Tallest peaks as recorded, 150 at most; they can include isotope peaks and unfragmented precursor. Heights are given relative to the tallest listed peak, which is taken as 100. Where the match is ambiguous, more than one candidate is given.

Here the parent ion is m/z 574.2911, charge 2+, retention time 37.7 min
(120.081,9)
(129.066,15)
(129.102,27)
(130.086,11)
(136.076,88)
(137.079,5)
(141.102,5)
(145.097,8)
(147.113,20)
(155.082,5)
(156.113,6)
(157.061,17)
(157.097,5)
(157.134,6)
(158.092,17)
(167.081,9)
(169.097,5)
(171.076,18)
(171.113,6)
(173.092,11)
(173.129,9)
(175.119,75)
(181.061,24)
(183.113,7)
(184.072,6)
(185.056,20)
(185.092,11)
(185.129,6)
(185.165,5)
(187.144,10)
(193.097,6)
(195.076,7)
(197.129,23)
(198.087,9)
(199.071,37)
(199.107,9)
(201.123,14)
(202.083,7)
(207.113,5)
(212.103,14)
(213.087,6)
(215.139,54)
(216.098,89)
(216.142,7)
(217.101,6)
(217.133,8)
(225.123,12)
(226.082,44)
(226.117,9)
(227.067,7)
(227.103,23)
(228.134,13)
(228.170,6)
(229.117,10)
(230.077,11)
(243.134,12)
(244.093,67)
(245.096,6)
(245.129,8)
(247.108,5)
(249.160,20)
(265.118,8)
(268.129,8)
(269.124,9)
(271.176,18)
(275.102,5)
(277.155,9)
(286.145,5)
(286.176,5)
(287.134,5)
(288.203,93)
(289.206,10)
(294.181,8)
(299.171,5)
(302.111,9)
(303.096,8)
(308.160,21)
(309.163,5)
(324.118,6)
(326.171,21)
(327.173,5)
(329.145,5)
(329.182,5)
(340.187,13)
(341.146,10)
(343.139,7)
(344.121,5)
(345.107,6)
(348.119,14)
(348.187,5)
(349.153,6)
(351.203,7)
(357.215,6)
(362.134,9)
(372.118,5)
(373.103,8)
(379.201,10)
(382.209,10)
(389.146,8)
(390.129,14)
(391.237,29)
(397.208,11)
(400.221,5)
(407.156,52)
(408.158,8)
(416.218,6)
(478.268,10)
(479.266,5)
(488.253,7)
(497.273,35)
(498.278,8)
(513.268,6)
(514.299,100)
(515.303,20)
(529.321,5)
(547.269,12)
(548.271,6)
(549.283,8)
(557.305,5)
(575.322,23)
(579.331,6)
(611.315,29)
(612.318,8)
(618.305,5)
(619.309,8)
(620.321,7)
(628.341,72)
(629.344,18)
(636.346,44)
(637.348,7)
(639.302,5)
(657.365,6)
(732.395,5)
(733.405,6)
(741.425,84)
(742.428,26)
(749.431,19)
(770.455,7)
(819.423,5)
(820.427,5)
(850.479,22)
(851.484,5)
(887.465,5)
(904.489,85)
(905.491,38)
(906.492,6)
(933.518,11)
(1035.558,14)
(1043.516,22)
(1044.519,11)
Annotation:
Imm-Y 136.076
Imm-Y isotope 137.079
y1-NH3 158.092
y1 175.119
int(PE-CO) 199.107
int(NP) 212.103
int(EL-CO) 215.139
a2 216.098
int(EL-CO) isotope 216.142
a2 isotope 217.101
int(EL-H2O) 225.123
b2-H2O 226.082
b2-NH3 227.067
int(PE) 227.103
int(LN) 228.134
int(EL) 243.134
b2 244.093
b2 isotope 245.096
int(YL-CO) 249.160
y2-NH3 271.176
int(YL) 277.155
y2 288.203
y2 isotope 289.206
int(PEL) 340.187
int(NPE) 341.146
b3-H2O 389.146
b3-NH3 390.129
y3-NH3 400.221
b3 407.156
b3 isotope 408.158
int(YLNP) 488.253
y4-NH3 497.273
y4-NH3 isotope 498.278
y4 514.299
y4 isotope 515.303
y5-NH3 611.315
y5-NH3 isotope 612.318
y5 628.341
y5 isotope 629.344
y6 741.425
y6 isotope 742.428
y7-NH3 887.465
y7 904.489
y7 isotope 905.491
y7 2nd isotope 906.492
Ranked matches:
1. NEYLNPELR: confident, 99%
Calculated mass: 1146.5669 Da
Backbone bonds with an ion: 6 of 8
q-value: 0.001
Protein match: Histone chaperone ASF1B (ASF1B, Q9NVP2)
Species: Homo sapiens
Precursor neutral mass: 1146.568 Da
Order taken from the database: N1-E2, P6-E7

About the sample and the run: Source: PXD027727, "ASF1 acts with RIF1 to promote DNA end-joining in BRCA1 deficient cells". The sample under study is from Homo sapiens. Experimental condition: strain: HEK293T; material: cells; genotype: overexpression of SFB-tagged ASF1B; treatment: bait: SFB-ASF1B; extract: tandem affinity purification. Digestion: trypsin. The measurements used Q Exactive HF as the mass spectrometer and HCD for fragmentation.